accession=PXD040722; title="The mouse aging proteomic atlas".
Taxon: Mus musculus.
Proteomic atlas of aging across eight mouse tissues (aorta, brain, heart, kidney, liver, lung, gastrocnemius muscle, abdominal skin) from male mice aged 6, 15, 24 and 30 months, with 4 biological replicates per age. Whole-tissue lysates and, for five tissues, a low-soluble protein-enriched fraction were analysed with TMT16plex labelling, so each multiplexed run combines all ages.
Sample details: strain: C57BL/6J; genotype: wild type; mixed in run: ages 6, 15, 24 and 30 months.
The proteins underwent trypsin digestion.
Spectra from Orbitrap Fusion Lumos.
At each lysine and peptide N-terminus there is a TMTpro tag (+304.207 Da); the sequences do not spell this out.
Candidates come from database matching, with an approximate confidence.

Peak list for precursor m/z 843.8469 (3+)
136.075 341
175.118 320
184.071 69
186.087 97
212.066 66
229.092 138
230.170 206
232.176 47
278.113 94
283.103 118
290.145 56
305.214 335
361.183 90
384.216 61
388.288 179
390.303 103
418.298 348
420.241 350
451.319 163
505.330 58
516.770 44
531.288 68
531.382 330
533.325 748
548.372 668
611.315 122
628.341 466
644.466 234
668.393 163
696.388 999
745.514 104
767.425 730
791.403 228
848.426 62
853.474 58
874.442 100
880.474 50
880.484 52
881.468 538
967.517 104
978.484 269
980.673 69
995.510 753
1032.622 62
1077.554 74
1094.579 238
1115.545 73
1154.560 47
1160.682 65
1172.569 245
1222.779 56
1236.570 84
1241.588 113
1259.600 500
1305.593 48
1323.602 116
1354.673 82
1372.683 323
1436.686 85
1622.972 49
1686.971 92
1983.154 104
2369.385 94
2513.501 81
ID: LLITGTEQFNQKPK 99%
Precursor mass error: +1.6 ppm
Intensity explained: 20%
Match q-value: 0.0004
Source protein: Golgi-specific brefeldin A-resistance guanine nucleotide exchange factor 1 (Gbf1, Q6DFZ1)
Organism: Mus musculus
Residues whose order the peaks leave open: G5-E7, N10-Q11
Ion assignments: y2 (548.372); b1 (418.298); tag ion (305.214); b2 (531.382); b3 (644.466); y1 (451.319); b4 (745.514); a1 (390.303); y3 (980.673); b8 (1160.682); b7 (1032.622); y5 (1222.779)